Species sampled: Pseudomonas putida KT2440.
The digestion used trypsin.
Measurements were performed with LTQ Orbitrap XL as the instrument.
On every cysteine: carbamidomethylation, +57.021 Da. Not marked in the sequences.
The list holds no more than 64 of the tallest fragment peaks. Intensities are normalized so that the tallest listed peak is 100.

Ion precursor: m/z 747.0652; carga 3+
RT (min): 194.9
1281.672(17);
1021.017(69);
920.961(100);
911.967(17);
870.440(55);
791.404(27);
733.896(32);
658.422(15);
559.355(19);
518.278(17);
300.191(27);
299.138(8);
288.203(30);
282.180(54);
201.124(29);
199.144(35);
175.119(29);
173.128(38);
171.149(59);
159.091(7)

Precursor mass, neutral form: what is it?
The expression (m/z − 1.00728) × 3 evaluates to 2238.174 Da.

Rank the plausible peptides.
VVTVTGTN[+0.9840]GKGSTCAFVASLLR (confidence 98%)

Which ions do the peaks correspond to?
mz,ion
171.149,a2
173.128,internal-VT-CO
175.119,y1
199.144,b2
201.124,internal-VT
282.180,b3-H2O
288.203,y2
300.191,b3
559.355,y5
658.422,y6
733.896,y14²⁺
791.404,y15²⁺
870.440,y17²⁺
911.967,y18-H2O²⁺
920.961,y18²⁺
1021.017,y20²⁺
1281.672,y12

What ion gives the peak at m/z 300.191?
The ion b3 gives the peak at m/z 300.191; it corresponds to the first 3 residues (VVT), charge 1+.

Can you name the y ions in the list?
y1, y2, y5, y6, y12, y14, y15, y17, y18 and y20.